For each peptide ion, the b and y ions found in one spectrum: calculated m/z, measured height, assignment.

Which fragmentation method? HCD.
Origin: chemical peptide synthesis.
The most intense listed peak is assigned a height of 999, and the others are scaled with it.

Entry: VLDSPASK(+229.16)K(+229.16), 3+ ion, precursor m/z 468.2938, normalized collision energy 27
213.1598/130 <b2>
328.1867/60 <b3>
376.2757/30 <y1>
410.7865/50 <y3²⁺>
415.2187/30 <b4>
446.3050/60 <y4²⁺>
494.8314/549 <y5²⁺>
538.3474/320 <y6²⁺>
595.8609/999 <y7²⁺>
652.4030/130 <y8²⁺>

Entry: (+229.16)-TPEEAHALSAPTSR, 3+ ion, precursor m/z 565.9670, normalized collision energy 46
175.1190/250 <y1>
262.1510/50 <y2>
331.2179/679 <b1>
363.1987/20 <y3>
447.7296/160 <b6²⁺>
460.2514/200 <y4>
470.2540/20 <y9²⁺>
483.2481/50 <b7²⁺>
531.2885/100 <y5>
557.3132/410 <b3>
618.3206/330 <y6>
686.3558/999 <b4>
731.4046/310 <y7>
757.3929/719 <b5>
802.4418/300 <y8>
939.5007/30 <y9>

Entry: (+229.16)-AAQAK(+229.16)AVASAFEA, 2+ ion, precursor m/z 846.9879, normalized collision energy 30
301.2073/90 <b1>
366.1660/30 <y3>
372.2444/40 <b2>
500.3212/140 <b6²⁺>
549.8554/360 <b7²⁺>
585.3740/310 <b8²⁺>
628.8900/519 <b9²⁺>
664.4086/490 <b10²⁺>
737.9427/450 <b11²⁺>
802.4641/999 <b12²⁺>
928.5980/40 <b5>
999.6351/20 <b6>
1098.7035/60 <b7>
1169.7407/30 <b8>
1193.6727/20 <y10>
1256.7727/30 <b9>
1392.7684/40 <y12>

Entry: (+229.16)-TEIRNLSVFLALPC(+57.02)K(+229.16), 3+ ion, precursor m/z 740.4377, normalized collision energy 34
317.1832/340 <y3²⁺>
331.2179/10 <b1>
365.2265/20 <b4²⁺>
373.7253/60 <y4²⁺>
376.2757/100 <y1>
460.2605/50 <b2>
522.3060/40 <b7²⁺>
536.3064/90 <y2>
571.8402/70 <b8²⁺>
573.3445/10 <b3>
632.3702/50 <y9²⁺>
633.3591/969 <y3>
645.3744/230 <b9²⁺>
701.9164/420 <b10²⁺>
737.4350/999 <b11²⁺>
746.4432/140 <y4>
793.9770/480 <b12²⁺>
817.4803/110 <y5>
880.5264/50 <y13²⁺>
930.5644/30 <y6>
1077.6328/10 <y7>
1142.6731/10 <b8>
1263.7333/80 <y9>
1289.7415/10 <b9>
1402.8256/10 <b10>
1473.8627/20 <b11>
1586.9468/20 <b12>

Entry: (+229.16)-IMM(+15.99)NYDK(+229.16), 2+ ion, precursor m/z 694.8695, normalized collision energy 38
343.2543/583 <b1>
376.2757/999 <y1>
474.2948/361 <b2>
491.3027/166 <y2>
654.3660/250 <y3>
735.3731/28 <b4>
768.4089/166 <y4>
1013.4634/55 <b6>
1046.4849/55 <y6>

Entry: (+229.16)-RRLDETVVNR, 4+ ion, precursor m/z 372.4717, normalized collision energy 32
175.1190/260 <y1>
181.4623/20 <b2³⁺>
194.6188/20 <y3²⁺>
219.1570/10 <b3³⁺>
257.4993/999 <b4³⁺>
271.6898/40 <b2²⁺>
289.1619/340 <y2>
300.5135/150 <b5³⁺>
328.2319/30 <b3²⁺>
334.1961/100 <b6³⁺>
367.2189/10 <b7³⁺>
385.7454/400 <b4²⁺>
388.2303/709 <y3>
450.2667/200 <b5²⁺>
487.2987/290 <y4>
500.7905/110 <b6²⁺>
550.3247/70 <b7²⁺>
588.3464/70 <y5>
717.3890/110 <y6>

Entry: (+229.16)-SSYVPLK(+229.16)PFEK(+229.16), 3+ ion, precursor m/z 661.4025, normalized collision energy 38
317.2022/170 <b1>
375.2234/20 <y4²⁺>
376.2757/300 <y1>
404.2343/180 <b2>
505.3183/140 <y2>
553.8524/130 <y5²⁺>
567.2976/599 <b3>
610.3943/20 <y6²⁺>
617.3840/539 <b7²⁺>
652.3867/120 <y3>
658.9208/440 <y7²⁺>
666.3660/799 <b4>
708.4550/60 <y8²⁺>
739.4446/20 <b9²⁺>
749.4395/999 <y4>
763.4188/30 <b5>
789.9866/20 <y9²⁺>
803.9659/30 <b10²⁺>
833.5026/30 <y10²⁺>
876.5028/80 <b6>
1106.6974/40 <y5>
1233.7607/20 <b7>
1316.8342/70 <y7>

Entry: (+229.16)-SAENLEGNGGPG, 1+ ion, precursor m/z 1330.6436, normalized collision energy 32
173.0921/70 <y2>
317.2022/110 <b1>
388.2393/160 <b2>
458.1994/50 <y6>
517.2819/350 <b3>
631.3249/609 <b4>
744.4089/549 <b5>
873.4515/999 <b6>
930.4730/340 <b7>
1044.5159/569 <b8>
1101.5374/370 <b9>
1158.5588/619 <b10>
1255.6116/40 <b11>

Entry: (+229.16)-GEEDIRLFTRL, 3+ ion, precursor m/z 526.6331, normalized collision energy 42
132.1019/20 <y1>
287.1917/30 <b1>
288.2030/10 <y2>
389.2507/30 <y3>
403.2558/999 <y6²⁺>
416.2343/90 <b2>
459.7978/410 <y7²⁺>
465.2481/40 <b6²⁺>
521.7902/10 <b7²⁺>
536.3191/140 <y4>
545.2769/100 <b3>
581.8326/10 <y9²⁺>
595.3243/10 <b8²⁺>
645.8482/20 <b9²⁺>
646.3539/10 <y10²⁺>
649.4032/100 <y5>
660.3038/440 <b4>

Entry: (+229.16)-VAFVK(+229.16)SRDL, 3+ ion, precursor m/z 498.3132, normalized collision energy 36
132.1019/90 <y1>
202.1186/30 <y3²⁺>
247.1288/130 <y2>
329.2386/270 <b1>
400.2757/290 <b2>
403.2299/20 <y3>
424.2636/40 <y5²⁺>
473.7978/40 <y6²⁺>
490.2620/70 <y4>
502.3389/999 <b5²⁺>
545.8549/240 <b6²⁺>
547.3442/480 <b3>
582.8505/370 <y8²⁺>
646.4125/50 <b4>
847.5199/30 <y5>
946.5883/10 <y6>
1093.6567/10 <y7>
1164.6938/40 <y8>